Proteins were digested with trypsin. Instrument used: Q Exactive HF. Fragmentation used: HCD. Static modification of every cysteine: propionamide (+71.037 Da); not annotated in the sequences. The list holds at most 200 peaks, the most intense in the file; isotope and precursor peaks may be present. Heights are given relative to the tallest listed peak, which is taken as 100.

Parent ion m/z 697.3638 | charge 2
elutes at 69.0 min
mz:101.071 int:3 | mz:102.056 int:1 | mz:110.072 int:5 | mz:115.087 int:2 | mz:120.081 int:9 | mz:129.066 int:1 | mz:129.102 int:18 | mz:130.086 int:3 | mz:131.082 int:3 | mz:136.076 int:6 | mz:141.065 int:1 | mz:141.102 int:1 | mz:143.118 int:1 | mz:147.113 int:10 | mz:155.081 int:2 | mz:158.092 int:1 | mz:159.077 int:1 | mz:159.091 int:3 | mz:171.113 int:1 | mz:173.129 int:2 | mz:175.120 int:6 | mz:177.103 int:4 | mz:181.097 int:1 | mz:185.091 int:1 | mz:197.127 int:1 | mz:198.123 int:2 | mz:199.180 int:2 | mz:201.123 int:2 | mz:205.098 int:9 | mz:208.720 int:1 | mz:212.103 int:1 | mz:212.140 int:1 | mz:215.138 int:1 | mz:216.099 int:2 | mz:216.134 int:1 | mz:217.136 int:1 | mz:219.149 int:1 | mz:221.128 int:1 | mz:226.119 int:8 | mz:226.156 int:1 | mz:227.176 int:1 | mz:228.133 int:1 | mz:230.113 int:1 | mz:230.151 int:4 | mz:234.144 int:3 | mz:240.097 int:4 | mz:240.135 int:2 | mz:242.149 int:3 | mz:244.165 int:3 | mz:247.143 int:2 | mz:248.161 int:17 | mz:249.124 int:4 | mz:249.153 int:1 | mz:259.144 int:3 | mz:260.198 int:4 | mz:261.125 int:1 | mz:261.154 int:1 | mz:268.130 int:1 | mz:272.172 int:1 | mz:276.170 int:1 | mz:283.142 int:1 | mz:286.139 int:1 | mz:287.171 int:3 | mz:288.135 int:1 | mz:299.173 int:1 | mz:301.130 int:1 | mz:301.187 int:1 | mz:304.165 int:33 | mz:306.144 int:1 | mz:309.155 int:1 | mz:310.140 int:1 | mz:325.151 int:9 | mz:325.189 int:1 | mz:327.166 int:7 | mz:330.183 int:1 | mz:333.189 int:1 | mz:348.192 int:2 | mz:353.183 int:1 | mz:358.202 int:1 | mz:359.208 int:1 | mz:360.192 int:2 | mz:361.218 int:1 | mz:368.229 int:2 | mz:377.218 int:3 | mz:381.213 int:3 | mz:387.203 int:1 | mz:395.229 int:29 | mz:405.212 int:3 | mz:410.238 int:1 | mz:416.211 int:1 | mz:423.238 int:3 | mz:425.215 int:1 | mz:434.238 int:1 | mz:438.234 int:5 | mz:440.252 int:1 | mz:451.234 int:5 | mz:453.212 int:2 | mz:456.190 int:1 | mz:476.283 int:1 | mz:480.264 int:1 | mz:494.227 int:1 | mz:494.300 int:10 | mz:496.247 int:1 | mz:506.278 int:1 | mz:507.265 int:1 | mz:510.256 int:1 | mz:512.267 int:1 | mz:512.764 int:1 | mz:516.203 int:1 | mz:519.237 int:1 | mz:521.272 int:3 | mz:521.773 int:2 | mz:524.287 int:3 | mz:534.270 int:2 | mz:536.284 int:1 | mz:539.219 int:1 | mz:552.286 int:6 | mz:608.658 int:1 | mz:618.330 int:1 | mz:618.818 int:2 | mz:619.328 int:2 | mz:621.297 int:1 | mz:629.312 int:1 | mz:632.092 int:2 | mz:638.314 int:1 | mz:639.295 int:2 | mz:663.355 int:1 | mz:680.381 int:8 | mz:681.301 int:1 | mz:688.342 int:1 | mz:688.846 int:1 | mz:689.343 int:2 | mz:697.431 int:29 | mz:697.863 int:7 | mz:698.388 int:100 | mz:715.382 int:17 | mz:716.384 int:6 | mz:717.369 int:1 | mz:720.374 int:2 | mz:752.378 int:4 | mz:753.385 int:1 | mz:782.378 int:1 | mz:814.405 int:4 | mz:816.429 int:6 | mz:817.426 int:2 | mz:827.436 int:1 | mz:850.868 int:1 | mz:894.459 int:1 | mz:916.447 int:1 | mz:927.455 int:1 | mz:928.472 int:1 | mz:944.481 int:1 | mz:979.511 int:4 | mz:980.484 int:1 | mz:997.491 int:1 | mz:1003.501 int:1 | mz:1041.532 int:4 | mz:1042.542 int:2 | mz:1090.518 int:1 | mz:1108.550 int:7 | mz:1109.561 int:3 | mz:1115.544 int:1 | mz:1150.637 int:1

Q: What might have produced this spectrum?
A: [Gln->pyro-Glu]-QQLPQTPPSCLK (0.99)

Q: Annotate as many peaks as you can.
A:
129.102  y1-H2O
715.382  y6
147.113  y1
816.429  y7
716.384  y6 M+1
260.198  y2
240.097  b2
1041.532  y9
130.086  y1-NH3
521.272  y4
101.071  imm(Q)
1042.542  y9 M+1
817.426  y7 M+1
689.343  precursor-NH3^2 M+1
927.455  y8-NH3
944.481  y8
325.189  a3
688.846  precursor-NH3^2
512.764  y9-NH3^2
212.103  a2
618.330  y5
512.267  y9-H2O^2
353.183  b3
434.238  y3

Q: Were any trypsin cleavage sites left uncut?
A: It has none.

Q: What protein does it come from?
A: pre-rRNA 2'-O-ribose RNA methyltransferase FTSJ3 (FTSJ3, Q8IY81), residues 568 to 579.

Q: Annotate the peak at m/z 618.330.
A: m/z 618.330 is assigned as y5, that is, the last 5 residues (PSCLK), charge 1+.